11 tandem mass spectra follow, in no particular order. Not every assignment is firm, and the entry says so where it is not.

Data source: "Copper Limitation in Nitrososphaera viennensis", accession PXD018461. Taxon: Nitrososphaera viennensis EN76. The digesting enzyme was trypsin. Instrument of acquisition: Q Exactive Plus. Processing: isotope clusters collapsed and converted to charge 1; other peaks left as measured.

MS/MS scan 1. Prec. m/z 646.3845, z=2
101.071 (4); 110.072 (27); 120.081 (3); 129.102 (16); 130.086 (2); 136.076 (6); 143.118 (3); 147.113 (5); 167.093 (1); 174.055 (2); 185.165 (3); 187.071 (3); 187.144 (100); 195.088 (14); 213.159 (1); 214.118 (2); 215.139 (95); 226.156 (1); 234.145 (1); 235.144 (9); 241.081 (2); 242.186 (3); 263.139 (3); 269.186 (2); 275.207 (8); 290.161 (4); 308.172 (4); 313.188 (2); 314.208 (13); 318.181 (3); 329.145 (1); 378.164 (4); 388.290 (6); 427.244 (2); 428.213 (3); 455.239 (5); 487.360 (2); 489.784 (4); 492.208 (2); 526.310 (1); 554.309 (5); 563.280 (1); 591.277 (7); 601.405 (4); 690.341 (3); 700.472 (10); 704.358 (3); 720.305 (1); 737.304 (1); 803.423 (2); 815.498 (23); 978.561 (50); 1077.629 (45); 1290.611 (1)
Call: TLVYDVNVIKK (0.99)
Precursor mass error: -0.2 ppm
Fragment ions:
187.144,a2
215.139,b2
978.561,y8
1077.629,y9
815.498,y7
129.102,y1-H2O
314.208,b3
700.472,y6
235.144,VY-CO internal
275.207,y2
388.290,y3
136.076,imm Y
147.113,y1
378.164,VYD internal
601.405,y5
489.784,y8++
185.165,LV-CO internal
428.213,DVNV internal
263.139,VY internal
242.186,IK internal
492.208,YDVN internal
313.188,VNV internal
130.086,y1-NH3
214.118,VN internal
487.360,y4
213.159,LV internal
329.145,DVN internal

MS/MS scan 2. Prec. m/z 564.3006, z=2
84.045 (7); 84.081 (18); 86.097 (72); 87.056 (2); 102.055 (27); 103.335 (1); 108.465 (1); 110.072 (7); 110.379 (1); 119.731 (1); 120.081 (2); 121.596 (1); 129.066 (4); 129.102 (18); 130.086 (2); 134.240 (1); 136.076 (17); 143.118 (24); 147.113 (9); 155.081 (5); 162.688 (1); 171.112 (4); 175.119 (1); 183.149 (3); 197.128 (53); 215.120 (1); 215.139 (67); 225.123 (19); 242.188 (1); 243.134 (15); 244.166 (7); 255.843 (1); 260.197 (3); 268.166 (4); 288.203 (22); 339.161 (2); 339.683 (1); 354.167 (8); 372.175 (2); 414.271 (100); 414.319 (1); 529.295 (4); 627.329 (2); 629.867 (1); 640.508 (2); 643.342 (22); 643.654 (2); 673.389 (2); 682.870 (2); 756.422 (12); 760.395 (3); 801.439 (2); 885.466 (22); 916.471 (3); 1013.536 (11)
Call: EIEINDPGLK (0.99)
Precursor mass error: -0.3 ppm
Fragment ions:
414.271,y4
86.097,imm L/I
215.139,a2
102.055,a1
143.118,GL-CO internal
885.466,y8
643.342,y6
225.123,b2-H2O
84.081,imm K-NH3
129.102,y1-H2O
243.134,b2
756.422,y7
147.113,y1
354.167,b3-H2O
84.045,imm E-H2O
155.081,PG internal
171.112,GL internal
268.166,PGL internal
529.295,y5
260.197,y2
130.086,y1-NH3
87.056,imm N
372.175,b3
242.188,y2-H2O

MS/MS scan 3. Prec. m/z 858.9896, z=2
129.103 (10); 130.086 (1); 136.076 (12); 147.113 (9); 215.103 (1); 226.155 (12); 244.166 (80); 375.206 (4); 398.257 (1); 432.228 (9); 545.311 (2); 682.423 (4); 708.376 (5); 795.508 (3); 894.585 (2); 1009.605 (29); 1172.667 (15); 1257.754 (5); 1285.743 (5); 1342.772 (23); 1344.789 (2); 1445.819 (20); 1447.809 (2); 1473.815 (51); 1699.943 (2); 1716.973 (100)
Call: RLGILEIVDYIGMPK (0.99)
Precursor mass error: +0.1 ppm
Fragment ions:
1716.973,precursor
244.166,y2
1473.815,b13
1009.605,b9
1342.772,b12
1445.819,a13
1172.667,b10
136.076,imm Y
226.155,y2-H2O
129.103,y1-H2O
432.228,y4
147.113,y1
1285.743,b11
708.376,y6
1257.754,a11
682.423,b6
375.206,y3
795.508,b7
545.311,y5
894.585,b8
398.257,b7++
130.086,y1-NH3
215.103,VD internal

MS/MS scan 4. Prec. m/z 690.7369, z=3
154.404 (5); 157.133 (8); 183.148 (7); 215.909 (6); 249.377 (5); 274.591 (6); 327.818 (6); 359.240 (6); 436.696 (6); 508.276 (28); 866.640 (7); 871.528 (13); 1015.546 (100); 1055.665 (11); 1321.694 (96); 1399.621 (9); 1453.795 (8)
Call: ALKKPFGTLVPDAQVTKEK (0.60)
Fragment ions:
1015.546,y9
508.276,y9++
1055.665,b10
157.133,a2

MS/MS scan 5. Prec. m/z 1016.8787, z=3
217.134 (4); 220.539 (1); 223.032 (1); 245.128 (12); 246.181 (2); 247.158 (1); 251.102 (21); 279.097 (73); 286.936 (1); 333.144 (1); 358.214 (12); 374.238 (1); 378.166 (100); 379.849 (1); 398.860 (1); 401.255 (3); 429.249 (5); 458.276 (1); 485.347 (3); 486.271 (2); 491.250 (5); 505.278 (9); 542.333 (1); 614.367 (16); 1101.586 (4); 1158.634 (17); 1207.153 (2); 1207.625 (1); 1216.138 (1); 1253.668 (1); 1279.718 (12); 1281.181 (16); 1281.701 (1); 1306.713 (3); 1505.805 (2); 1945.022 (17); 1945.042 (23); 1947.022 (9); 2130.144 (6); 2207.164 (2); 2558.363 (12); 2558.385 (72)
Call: DYVIPFLAGKPETLAQFPSVRVDMGAVK (0.90)
Precursor mass error: -0.4 ppm
Fragment ions:
378.166,b3
279.097,b2
2558.385,y24
251.102,a2
1945.022,y18
1158.634,y11
614.367,PFLAGK internal
245.128,PF internal
358.214,IPF internal
505.278,y5
2130.144,y20
491.250,b4
429.249,PFLA internal
217.134,PF-CO internal
486.271,PFLAG internal
246.181,y2
374.238,y4

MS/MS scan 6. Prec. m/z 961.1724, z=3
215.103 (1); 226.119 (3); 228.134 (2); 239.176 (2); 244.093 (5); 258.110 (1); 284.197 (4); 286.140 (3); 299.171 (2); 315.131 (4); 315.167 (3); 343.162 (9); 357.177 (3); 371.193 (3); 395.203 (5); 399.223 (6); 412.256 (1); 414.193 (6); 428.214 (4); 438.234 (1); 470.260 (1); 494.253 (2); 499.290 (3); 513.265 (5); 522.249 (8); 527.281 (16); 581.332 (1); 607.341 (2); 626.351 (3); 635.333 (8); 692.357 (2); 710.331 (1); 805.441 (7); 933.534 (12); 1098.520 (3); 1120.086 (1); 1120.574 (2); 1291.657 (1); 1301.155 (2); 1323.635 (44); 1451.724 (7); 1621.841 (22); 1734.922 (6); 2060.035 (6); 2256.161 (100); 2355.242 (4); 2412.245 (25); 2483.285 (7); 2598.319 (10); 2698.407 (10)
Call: AIVDAGVPVMGHIGLKPQTSSLWEGYR (0.99)
Precursor mass error: -0.1 ppm
Fragment ions:
2256.161,y20
1323.635,y11
2412.245,y22
1621.841,y14
527.281,b6
2598.319,y24
343.162,VDAG internal
635.333,PVMGHI internal
522.249,PVMGH internal
2483.285,y23
1451.724,y12
2060.035,y18
1734.922,y15
399.223,b4
244.093,DAG internal
395.203,y3
284.197,b3
2355.242,y21
626.351,b7
499.290,a6
286.140,VDA internal
226.119,PQ internal
1098.520,y9
228.134,AGV internal
215.103,VD internal
710.331,y5
470.260,b5

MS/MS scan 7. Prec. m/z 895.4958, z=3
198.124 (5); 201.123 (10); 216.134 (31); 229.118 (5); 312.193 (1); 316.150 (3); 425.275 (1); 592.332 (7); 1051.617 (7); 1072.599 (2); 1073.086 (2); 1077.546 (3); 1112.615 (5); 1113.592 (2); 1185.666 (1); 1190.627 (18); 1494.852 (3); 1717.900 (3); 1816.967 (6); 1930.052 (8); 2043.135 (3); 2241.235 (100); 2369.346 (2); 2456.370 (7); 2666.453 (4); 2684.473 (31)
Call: DISKPTLIVANKVDLPTATDNFRR (0.90)
Precursor mass error: -0.1 ppm
Fragment ions:
2241.235,y20
216.134,SK internal
2684.473,precursor
1190.627,y10
201.123,a2
1930.052,y17
592.332,y4
2456.370,y22
1816.967,y16
229.118,b2
198.124,SK-H2O internal
1112.615,y20-NH3++
316.150,b3
1717.900,y15
1077.546,y9
1494.852,b14
2043.135,y18
1072.599,y19++
2369.346,y21
425.275,PTLI internal
312.193,PTL internal

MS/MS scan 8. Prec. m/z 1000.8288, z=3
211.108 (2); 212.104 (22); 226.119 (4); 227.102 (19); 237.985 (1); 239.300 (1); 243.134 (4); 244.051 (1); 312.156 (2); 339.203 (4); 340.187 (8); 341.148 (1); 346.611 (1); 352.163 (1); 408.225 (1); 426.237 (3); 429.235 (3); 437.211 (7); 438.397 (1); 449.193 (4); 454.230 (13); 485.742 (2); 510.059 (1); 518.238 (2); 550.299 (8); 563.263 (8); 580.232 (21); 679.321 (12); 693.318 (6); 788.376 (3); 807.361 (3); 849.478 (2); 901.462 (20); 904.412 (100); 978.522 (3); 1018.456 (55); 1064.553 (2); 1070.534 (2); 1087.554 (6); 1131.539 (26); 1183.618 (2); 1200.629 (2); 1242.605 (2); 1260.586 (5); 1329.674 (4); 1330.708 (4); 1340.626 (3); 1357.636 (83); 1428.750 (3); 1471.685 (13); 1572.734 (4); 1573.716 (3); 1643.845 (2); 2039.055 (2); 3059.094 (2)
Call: FGFPNPQISVLEVTNPELNPNIMC[+57.0215]NR (0.99)
Precursor mass error: +0.4 ppm
Fragment ions:
904.412,y7
1357.636,y11
1018.456,y8
1131.539,y9
212.104,PN internal
580.232,y4
901.462,b8
227.102,PE internal
454.230,NPEL internal
1471.685,y12
679.321,y11++
563.263,b5
340.187,PEL internal
550.299,PNPQI internal
1087.554,b10
693.318,y5
1260.586,y10
449.193,y3
1329.674,b12
226.119,PQ internal
339.203,PQI internal
243.134,LE internal
1572.734,y13
1428.750,b13
429.235,SVLE internal
788.376,b7
807.361,y6
426.237,PQIS internal
1183.618,b11-NH3
1200.629,b11
1643.845,b15
1070.534,b10-NH3
341.148,NPE internal
352.163,b3

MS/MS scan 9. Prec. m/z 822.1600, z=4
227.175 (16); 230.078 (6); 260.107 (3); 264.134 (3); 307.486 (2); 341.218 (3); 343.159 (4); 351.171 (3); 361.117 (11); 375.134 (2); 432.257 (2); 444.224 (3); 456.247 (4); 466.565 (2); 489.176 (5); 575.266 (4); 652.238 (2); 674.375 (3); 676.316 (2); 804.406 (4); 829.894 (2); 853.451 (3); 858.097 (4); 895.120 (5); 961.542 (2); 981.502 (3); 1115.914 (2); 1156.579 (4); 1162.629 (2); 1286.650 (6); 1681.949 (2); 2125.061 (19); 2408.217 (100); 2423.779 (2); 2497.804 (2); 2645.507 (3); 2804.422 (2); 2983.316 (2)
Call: ILNDMQYPSVYEQNKDLEAFADRVLGTR (0.90)
Precursor mass error: -0.8 ppm
Fragment ions:
2408.217,y21
2125.061,y18
227.175,b2
361.117,NDM internal
230.078,ND internal
489.176,NDMQ internal
456.247,b4
343.159,LND internal
260.107,MQ internal
674.375,y12++
341.218,b3
981.502,y17++
375.134,DMQ internal

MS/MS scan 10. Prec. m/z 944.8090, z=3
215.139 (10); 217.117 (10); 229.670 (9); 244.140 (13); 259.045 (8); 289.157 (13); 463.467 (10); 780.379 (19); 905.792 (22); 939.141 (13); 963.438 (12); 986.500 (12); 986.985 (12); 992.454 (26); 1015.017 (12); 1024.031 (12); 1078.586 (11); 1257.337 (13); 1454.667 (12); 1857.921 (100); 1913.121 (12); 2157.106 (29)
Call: SRGEHAAAPDVAVRPEVDLGKLESDDV (0.60)
Fragment ions:
1857.921,b18
992.454,b10
780.379,b8
939.141,precursor-NH3+++
244.140,b2

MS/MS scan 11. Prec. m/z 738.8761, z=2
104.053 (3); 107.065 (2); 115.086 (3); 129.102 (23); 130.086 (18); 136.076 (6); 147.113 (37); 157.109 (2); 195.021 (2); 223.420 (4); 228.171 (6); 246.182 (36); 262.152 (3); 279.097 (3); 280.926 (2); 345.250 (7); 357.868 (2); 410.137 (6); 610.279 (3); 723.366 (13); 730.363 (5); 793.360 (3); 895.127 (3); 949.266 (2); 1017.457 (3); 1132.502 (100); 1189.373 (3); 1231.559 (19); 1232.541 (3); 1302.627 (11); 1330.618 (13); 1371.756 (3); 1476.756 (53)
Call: RHAMNIMYDVVK (0.99)
Precursor mass error: -0.1 ppm
Fragment ions:
1132.502,b9
147.113,y1
246.182,y2
129.102,y1-H2O
1231.559,b10
130.086,y1-NH3
723.366,b6
1330.618,b11
1302.627,y11-H2O
345.250,y3
410.137,MYD internal
228.171,y2-H2O
136.076,imm Y
730.363,precursor-NH3++
279.097,YD internal
104.053,imm M
1017.457,b8
610.279,b5